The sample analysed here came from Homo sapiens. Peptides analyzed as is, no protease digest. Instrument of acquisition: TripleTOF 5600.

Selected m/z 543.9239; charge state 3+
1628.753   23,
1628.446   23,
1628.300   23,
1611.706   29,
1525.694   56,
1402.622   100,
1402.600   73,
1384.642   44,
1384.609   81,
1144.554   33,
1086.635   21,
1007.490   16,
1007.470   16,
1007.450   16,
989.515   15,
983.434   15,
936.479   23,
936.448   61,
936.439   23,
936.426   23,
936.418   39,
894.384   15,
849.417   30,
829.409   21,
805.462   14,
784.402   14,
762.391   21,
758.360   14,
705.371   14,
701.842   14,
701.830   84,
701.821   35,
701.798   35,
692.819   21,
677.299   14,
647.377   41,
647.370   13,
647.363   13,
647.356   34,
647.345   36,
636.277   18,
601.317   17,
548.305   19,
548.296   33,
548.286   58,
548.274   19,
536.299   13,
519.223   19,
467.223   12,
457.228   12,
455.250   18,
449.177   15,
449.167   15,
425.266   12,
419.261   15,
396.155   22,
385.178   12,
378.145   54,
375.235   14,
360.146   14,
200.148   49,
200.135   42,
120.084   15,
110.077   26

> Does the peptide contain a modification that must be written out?
The answer is no.

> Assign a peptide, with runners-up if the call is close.
1. NIEEHASSDVERMI, 0.99

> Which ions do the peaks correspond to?
ion	m/z
a2	200.135
int EEH-H2O	378.145
int EEH	396.155
y4	548.286
y5	647.356
b6-NH3	677.299
y12-H2O(2+)	692.819
y12(2+)	701.821
y13(2+)	758.360
y6	762.391
y7	849.417
y8	936.448
y9	1007.490
y10	1144.554
y12-H2O	1384.609
y12	1402.622